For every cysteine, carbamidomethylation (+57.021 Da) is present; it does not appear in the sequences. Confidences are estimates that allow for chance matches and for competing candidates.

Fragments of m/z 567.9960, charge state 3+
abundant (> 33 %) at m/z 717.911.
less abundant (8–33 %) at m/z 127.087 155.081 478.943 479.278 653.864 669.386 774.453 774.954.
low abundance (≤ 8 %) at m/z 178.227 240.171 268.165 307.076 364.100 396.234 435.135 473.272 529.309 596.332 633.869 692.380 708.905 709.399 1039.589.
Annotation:
y(4): 529.309
y(10): 1039.589
y(12)^2 +AR: 633.869
y(13)^2 +A: 669.386
y(14)^2 +P: 717.911
y(14)^3: 478.943
y(15)^2 +L: 774.453
b(2) +GP: 155.081
b(3) +L: 268.165
y(14)-H2O^2: 708.905
y(14)-NH3^2: 709.399
a(2): 127.087
a(3): 240.171
int(PAAR): 396.234
y(14)^3 13C: 479.278
y(15)^2 13C: 774.954
Proposed peptide: GPLPAARPAGATLERPK
Est. probability: 90%
Molecular formula: C75H128N24O21
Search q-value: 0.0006
From protein: Receptor tyrosine-protein kinase erbB-2 (ERBB2, P04626)
Location: 1155-1171
Measured neutral mass: 1700.966 Da
Cleavage: one end was not made by the enzyme
Order not shown by the fragments: G1-P2, A6-R7, P8-L13, E14-K17

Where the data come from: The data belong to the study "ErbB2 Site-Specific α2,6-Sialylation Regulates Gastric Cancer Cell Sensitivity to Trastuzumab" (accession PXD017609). The sample material stems from Homo sapiens. The study maps site-specific N-glycosylation of the ErbB2 receptor in gastric cancer cells and asks how ST6Gal1-mediated alpha2,6-sialylation affects trastuzumab sensitivity. ErbB2 was immunoprecipitated from NCI-N87 wild-type and three CRISPR ST6GAL1 knockout clones (two biological replicates), gel-purified and analysed by glycoproteomics. ErbB2 immunoprecipitation, SDS-PAGE, ~185 kDa band excised, reduced, alkylated, in-gel trypsin digestion; nanoLC C18 on Orbitrap Fusion Lumos, top-10 DDA with HexNAc oxonium ion (m/z 204.087) triggered stepped HCD and CID. Conditions of this sample: material: ErbB2 immunoprecipitate, gel band. Digest: trypsin. Note that fragmentation was by HCD.